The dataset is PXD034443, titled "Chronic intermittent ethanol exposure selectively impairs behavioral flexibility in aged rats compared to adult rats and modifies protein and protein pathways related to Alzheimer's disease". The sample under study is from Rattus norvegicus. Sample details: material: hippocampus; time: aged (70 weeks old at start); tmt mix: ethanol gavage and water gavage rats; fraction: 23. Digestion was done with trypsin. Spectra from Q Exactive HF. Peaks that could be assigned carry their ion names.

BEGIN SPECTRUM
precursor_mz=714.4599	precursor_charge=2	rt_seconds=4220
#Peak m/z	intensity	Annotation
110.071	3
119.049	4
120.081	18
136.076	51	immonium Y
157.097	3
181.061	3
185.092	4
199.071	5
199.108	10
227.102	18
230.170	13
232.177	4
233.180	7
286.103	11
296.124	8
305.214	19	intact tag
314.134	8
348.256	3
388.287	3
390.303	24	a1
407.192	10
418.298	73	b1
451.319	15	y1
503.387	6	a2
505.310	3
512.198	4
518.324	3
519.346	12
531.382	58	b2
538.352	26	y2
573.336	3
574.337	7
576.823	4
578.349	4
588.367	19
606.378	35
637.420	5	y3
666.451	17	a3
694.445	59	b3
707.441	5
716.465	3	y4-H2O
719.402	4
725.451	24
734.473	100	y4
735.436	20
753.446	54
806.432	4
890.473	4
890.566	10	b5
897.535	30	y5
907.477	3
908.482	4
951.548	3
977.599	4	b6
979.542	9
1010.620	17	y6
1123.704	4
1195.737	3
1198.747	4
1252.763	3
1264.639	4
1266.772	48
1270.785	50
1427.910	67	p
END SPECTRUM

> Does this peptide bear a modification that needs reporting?
Yes, record a TMTpro tag on the N-terminus and a TMTpro tag on K7.

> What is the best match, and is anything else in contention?
1. [TMTpro]-LLYPVSK[TMTpro]: 0.99

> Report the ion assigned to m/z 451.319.
That's y1 at m/z 451.319, in other words the last residue (K), charge 1+.